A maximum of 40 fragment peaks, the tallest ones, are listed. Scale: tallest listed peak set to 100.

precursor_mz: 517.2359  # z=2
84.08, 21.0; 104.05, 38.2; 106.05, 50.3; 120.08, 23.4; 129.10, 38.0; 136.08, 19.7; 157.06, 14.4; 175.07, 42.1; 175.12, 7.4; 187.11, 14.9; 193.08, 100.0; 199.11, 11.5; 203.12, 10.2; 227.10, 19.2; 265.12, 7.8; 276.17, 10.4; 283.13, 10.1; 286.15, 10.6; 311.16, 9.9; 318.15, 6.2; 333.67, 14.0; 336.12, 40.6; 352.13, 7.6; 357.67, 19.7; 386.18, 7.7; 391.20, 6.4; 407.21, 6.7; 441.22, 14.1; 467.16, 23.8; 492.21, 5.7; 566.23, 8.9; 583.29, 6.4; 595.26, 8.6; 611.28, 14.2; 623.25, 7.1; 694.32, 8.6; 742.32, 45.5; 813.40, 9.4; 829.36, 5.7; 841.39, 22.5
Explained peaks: y1 = 106.05, y2 = 193.08, b2 = 276.17, b3 = 391.20, b5 = 611.28, b6 = 742.32, b7 = 841.39, y2-18 = 175.07, a5 = 583.29, a7 = 813.40, VS internal = 187.11, MVS internal = 318.15, DGY internal = 336.12, GYM internal = 352.13, DGYM internal = 467.16, K-17 immonium = 84.08, M immonium = 104.05, F immonium = 120.08, Y immonium = 136.08
Leading candidate: FKDGYMVSS, probability 99%
PTMs: none
Calculated mass: 1032.4586 Da
Error: -1.3 ppm
Backbone bonds with an ion: 6 of 8
Measured neutral mass: 1032.457 Da
Order taken from the database: F1-K2, G4-Y5

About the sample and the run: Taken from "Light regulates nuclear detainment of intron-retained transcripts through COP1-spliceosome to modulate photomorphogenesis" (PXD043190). Sample source (organism): Arabidopsis thaliana. Conditions of this sample: genotype: DCS1 overexpression (YFP tag); treatment: immunoprecipitation bait DCS1 (YFP tag). Digestion: trypsin. Spectra from Orbitrap Fusion, fragmentation method HCD.